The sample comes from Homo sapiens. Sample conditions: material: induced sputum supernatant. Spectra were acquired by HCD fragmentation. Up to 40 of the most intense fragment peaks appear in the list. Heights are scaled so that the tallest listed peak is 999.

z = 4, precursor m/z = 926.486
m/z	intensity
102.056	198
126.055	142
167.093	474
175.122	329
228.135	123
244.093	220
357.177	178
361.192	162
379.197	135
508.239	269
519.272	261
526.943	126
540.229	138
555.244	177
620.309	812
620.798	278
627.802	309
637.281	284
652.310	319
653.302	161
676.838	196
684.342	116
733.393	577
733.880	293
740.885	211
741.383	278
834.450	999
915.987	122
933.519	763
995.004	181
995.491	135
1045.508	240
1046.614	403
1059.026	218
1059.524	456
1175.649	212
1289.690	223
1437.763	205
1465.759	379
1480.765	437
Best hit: KSGN[+0.9840]TFRPEVHLLPPPSEELALNELVTLTC[+57.0215]LAR
How sure: 85%
Alternative assignments: something else - 15%
Modified residues: deamidation on N4 and carbamidomethylation on C30
Calculated mass: 3701.9451 Da
Explained intensity: 66%
Bond coverage: 11 of 32
Neutral mass: 3701.915 Da
Annotated peaks: 834.450: y7, 620.309: y5, 933.519: y8, 733.393: y6, 1059.524: b19++ M+1, 1480.765: b13, 1046.614: y9, 175.122: y1, 637.281: int(PPPSEE), 741.383: b13++ M+1, 508.239: int(PPPSE), 519.272: y4, 1289.690: y11, 244.093: int(NE), 1059.026: b19++, 1175.649: y10, 740.885: b13++, 102.056: imm E, 357.177: int(LNE), 540.229: int(PPSEE), 379.197: int(PPPS), 228.135: int(LN)